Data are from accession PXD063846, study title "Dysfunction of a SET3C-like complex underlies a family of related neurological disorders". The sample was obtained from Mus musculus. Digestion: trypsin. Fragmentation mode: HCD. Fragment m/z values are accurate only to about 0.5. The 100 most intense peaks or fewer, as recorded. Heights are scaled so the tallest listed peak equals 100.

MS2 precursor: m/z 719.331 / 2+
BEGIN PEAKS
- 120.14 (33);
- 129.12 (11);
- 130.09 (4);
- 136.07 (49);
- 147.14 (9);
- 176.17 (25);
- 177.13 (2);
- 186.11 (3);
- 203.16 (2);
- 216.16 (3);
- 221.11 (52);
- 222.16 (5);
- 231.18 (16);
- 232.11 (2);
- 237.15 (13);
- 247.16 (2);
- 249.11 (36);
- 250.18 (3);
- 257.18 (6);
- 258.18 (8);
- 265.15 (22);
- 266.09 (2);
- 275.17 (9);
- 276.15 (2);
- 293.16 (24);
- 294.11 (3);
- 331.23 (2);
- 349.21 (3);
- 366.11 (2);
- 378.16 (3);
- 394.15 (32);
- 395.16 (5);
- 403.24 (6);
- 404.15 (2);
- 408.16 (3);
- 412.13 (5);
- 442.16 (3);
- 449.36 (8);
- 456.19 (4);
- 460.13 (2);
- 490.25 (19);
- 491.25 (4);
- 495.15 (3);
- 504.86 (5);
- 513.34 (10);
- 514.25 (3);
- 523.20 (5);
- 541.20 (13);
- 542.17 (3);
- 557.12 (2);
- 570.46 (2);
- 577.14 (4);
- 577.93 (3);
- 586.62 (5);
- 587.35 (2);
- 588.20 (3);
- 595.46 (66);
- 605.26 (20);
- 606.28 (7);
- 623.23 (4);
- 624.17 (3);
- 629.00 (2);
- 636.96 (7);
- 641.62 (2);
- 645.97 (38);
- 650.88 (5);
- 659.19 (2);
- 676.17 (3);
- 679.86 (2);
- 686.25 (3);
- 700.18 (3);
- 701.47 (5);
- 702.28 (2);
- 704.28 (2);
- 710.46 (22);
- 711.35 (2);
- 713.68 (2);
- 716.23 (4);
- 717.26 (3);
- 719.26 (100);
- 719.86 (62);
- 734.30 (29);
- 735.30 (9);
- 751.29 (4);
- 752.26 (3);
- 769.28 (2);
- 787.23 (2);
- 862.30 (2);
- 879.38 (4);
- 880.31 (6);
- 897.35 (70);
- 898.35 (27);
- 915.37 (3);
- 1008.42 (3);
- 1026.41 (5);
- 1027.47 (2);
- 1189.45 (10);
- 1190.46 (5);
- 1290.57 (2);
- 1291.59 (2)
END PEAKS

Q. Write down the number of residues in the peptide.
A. Residue count: 11.

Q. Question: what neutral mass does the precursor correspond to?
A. 1436.647 Da, calculated as (m/z − 1.00728) × 2.

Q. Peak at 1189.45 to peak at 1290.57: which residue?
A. The gap equals 101.12 and corresponds to threonine (T), which has a residue mass of 101.05.

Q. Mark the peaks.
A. y7 at 897.35 | y9++ at 595.46 | a2 at 221.11 | immonium Y at 136.07 | y10++ at 645.97 | b2 at 249.11 | b3-H2O at 394.15 | y6 at 734.30 | y7 isotope at 898.35 | p-H2O++ at 710.46 | y5 at 605.26 | y4 at 490.25 | b2-H2O at 231.18 | b4 at 541.20 | y1-H2O at 129.12 | y9 at 1189.45 | y1 at 147.14 | y2 at 275.17 | y6 isotope at 735.30 | y2-NH3 at 258.18 | y7++ at 449.36 | y5 isotope at 606.28 | y10-H2O++ at 636.96 | y7-NH3 at 880.31 | y2-H2O at 257.18 | y3 at 403.24 | y8 at 1026.41 | b3 at 412.13 | y9 isotope at 1190.46 | b4-H2O at 523.20 | y6-H2O at 716.23 | y4 isotope at 491.25 | y7-H2O at 879.38 | b5-H2O at 686.25 | b4 isotope at 542.17 | y8-H2O at 1008.42 | y8 isotope at 1027.47 | y10 at 1290.57 | b5 at 704.28 | y5-H2O at 587.35

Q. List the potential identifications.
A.
* FTYEYEDSKQK - 0.99

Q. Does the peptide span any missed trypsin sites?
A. 1 (after K9).

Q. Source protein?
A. Ankyrin repeat domain-containing protein 11 (Ankrd11, E9Q4F7), residues 661 to 671.

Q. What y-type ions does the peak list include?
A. y1, y2, y3, y4, y5, y6, y7, y8, y9 and y10.